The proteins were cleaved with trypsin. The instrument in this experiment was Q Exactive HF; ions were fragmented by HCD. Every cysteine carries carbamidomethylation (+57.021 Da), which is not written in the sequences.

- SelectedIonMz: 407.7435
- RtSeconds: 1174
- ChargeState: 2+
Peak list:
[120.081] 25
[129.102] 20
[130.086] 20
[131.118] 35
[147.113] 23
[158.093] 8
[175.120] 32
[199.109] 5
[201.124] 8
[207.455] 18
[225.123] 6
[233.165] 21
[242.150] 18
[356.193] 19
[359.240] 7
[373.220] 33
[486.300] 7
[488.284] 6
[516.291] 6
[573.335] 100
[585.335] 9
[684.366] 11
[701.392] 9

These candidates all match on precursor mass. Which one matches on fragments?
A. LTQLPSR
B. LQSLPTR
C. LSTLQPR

Answer: B (LQSLPTR). Series b and y, matched ions: 2 for A, 6 for B and 3 for C.

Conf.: almost certain, 99%
Marked peaks: 175.120: y1 +R, 373.220: y3 +PT, 486.300: y4 +L, 573.335: y5 +S, 701.392: y6 +Q, 242.150: b2 +LQ, 158.093: y1-17, 356.193: y3-17, 684.366: y6-17, 225.123: b2-17, 199.109: internal PT, 201.124: internal SL